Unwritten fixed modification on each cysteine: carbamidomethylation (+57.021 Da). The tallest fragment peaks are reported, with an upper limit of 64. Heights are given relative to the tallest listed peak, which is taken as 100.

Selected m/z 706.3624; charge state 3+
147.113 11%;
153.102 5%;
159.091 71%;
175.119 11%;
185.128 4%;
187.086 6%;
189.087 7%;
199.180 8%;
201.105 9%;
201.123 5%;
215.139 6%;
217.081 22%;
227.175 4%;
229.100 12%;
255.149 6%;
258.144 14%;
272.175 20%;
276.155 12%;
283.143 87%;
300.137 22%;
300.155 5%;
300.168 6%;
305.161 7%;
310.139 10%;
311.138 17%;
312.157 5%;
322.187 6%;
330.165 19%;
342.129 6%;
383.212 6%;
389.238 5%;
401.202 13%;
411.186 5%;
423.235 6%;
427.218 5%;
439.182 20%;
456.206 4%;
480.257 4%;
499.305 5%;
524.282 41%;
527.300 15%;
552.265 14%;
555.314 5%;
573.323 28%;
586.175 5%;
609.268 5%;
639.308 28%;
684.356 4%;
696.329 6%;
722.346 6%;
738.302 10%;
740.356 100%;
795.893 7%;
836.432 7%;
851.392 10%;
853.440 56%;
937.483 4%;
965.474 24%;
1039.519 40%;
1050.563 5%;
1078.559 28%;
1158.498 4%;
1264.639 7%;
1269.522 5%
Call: KVPMAPPDEIWITDTTFR (confident)
Modifications: none; Monoisotopic mass: 2116.0663 Da; Precursor mass error: -0.4 ppm; Explained intensity: 69%; Bond coverage: 11 of 17; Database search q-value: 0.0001; Organism: Acetivibrio thermocellus; Order not fixed by the main ion series: K1-A5, P6-D8
Annotation:
| m/z | ion |
|---|---|
| 740.36 | y6 |
| 159.09 | imm(W) |
| 853.44 | y7 |
| 524.28 | y4 |
| 1039.52 | y8 |
| 639.31 | y5 |
| 1078.56 | b10 |
| 965.47 | b9 |
| 300.14 | internal PMA |
| 217.08 | internal TD |
| 272.18 | internal IW-CO |
| 439.18 | internal PPDE |
| 330.17 | internal ITD |
| 527.30 | b5 |
| 552.27 | internal PPDEI |
| 229.10 | internal PM |
| 175.12 | y1 |
| 310.14 | internal PPD |
| 201.11 | internal PM-CO |
| 189.09 | internal TD-CO |
| 836.43 | b8 |
| 305.16 | y2-NH3 |
| 1264.64 | b11 |
| 795.89 | y13++ |
| 255.15 | b5-H2O++ |
| 423.24 | y3 |
| 300.17 | internal IW |
| 215.14 | internal IT |
| 342.13 | internal PDE |
| 722.35 | y6-H2O |
| 322.19 | y2 |
| 1050.56 | a10 |
| 312.16 | internal ITD-H2O |
| 499.31 | a5 |
| 609.27 | internal PMAPPD |
| 937.48 | a9 |

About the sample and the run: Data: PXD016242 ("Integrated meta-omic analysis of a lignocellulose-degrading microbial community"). Conditions of this sample: organism: SEM1b microbial consortium (Ruminiclostridium thermocellum, Coprothermobacter proteolyticus, Methanothermobacter thermautotrophicus and others); material: cells from culture; medium: spruce cellulose medium; time: 18 h. Protein cleavage by trypsin. Spectra were acquired by HCD fragmentation; the instrument was Q Exactive.